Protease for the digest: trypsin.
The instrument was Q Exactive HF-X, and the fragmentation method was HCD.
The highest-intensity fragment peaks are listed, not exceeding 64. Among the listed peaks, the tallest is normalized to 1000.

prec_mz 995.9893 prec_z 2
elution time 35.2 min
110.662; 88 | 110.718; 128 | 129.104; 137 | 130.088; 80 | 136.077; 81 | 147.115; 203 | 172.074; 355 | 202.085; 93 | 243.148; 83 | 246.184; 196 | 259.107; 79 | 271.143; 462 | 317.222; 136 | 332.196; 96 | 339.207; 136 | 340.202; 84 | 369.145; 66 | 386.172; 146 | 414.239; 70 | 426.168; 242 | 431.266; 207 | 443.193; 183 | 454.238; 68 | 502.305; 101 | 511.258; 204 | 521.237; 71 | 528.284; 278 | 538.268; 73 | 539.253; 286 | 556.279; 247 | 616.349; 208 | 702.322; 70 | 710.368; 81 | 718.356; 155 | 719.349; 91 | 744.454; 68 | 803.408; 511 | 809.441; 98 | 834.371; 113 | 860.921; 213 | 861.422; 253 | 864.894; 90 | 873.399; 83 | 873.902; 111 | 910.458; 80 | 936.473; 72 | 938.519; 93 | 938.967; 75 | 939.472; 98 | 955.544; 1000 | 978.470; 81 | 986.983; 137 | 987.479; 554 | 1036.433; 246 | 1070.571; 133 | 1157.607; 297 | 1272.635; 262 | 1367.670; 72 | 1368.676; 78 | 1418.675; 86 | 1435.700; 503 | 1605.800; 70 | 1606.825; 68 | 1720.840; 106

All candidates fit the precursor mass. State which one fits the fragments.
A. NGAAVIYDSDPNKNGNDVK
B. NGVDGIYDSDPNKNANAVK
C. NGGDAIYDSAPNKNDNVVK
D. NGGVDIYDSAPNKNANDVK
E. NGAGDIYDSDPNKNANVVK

It is B, NGVDGIYDSDPNKNANAVK.

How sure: confident
Fragment matches: y1-H2O+ (129.104); y1-NH3+ (130.088); imm. Y (136.077); y1+ (147.115); b2+ (172.074); a3+ (243.148); y2+ (246.184); b3+ (271.143); y3+ (317.222); PNK internal (340.202); b4-NH3+ (369.145); b4+ (386.172); y4-NH3+ (414.239); b5-NH3+ (426.168); y4+ (431.266); b5+ (443.193); y5+ (502.305); a6+ (528.284); b6-H2O+ (538.268); b6-NH3+ (539.253); b6+ (556.279); y6+ (616.349); b7-NH3+ (702.322); y13++ (718.356); b7+ (719.349); y15++ (803.408); b8+ (834.371); y16++ (860.921); y16++ isotope (861.422); b17-NH3++ (864.894); b17++ (873.399); b17++ isotope (873.902); y17++ (910.458); y9-NH3+ (938.519); y18++ (938.967); y18++ isotope (939.472); y9+ (955.544); precursor-H2O++ (986.983); precursor-NH3++ (987.479); b10+ (1036.433); y10+ (1070.571); y11+ (1157.607); y12+ (1272.635); y13-NH3+ (1418.675); y13+ (1435.700); y15+ (1605.800); y16+ (1720.840)